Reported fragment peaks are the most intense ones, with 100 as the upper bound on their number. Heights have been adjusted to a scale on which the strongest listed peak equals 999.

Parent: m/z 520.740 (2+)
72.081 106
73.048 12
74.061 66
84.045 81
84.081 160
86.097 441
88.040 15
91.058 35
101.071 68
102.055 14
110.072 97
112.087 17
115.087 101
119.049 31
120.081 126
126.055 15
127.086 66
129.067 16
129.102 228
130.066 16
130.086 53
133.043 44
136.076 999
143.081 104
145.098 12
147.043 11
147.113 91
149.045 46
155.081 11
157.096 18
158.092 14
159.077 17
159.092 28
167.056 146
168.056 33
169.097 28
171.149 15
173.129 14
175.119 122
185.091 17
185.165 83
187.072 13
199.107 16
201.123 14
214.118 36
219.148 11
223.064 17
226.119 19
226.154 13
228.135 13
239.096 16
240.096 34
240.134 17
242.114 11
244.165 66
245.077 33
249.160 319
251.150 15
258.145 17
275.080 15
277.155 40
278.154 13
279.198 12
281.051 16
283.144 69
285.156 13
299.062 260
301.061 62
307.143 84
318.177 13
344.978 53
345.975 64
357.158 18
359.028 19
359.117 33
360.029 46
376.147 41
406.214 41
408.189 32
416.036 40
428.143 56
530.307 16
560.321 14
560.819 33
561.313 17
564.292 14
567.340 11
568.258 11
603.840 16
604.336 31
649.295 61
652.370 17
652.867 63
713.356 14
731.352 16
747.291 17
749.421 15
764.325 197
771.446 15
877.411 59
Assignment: YLDENC[+57.0215]VK
ID confidence: 99%
Formula: C44H69N11O16S
Explained intensity: 51%
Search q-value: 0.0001
Organism: Dreissena polymorpha
Order not shown by the fragments: E4-N5, C6-V7
What each peak is:
147.11 → y1 +K
406.21 → y3 +C[+57.0215]V
649.30 → y5 +EN
764.33 → y6 +D
877.41 → y7 +L
277.16 → b2 +YL
129.10 → y1-H2O
130.09 → y1-NH3
747.29 → y6-NH3
249.16 → a2
245.08 → internal DE
275.08 → internal NC[+57.0215]
359.12 → internal DEN
72.08 → imm V
84.05 → imm E-H2O
84.08 → imm K-NH3
86.10 → imm L/I
88.04 → imm D
102.06 → imm E
133.04 → imm C(cam)
136.08 → imm Y

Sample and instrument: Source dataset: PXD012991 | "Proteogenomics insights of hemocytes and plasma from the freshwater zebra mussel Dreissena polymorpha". Source species: Dreissena polymorpha. Digestion: trypsin. Instrument | Q Exactive.